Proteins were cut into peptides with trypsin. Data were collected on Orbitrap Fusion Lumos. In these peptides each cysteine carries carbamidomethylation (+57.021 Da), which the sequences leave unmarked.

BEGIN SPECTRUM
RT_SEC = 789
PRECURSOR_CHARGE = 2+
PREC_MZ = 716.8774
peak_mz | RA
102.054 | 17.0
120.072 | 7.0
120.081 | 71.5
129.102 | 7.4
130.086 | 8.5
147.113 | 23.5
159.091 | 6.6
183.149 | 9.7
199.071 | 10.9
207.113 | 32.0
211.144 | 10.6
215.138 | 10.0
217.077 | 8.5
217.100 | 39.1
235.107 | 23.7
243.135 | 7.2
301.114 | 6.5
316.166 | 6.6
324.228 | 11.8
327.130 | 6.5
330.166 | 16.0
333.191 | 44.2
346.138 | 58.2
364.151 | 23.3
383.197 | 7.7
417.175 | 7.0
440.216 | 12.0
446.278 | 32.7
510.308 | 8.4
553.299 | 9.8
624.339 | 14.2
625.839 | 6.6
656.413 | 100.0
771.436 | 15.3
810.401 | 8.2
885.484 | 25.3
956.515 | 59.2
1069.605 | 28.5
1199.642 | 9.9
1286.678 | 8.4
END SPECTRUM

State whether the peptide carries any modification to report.
No reportable modification.

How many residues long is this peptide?
12 residues long.

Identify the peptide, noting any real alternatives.
FSELANDPILWK
Probability: 99%
Not ruled out: nothing close

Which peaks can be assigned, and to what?
147.113 (y1); 333.191 (y2); 446.278 (y3); 656.413 (y5); 771.436 (y6); 885.484 (y7); 956.515 (y8); 1069.605 (y9); 235.107 (b2); 364.151 (b3); 129.102 (y1-H2O); 130.086 (y1-NH3); 316.166 (y2-NH3); 217.100 (b2-H2O); 346.138 (b3-H2O); 207.113 (a2); 183.149 (internal-PI-CO); 211.144 (internal-PI); 215.138 (internal-EL-CO); 243.135 (internal-EL); 301.114 (internal-AND); 324.228 (internal-PIL); 327.130 (internal-NDP); 330.166 (internal-SEL); 440.216 (internal-NDPI); 510.308 (internal-PILW); 102.054 (imm E); 120.081 (imm F); 159.091 (imm W)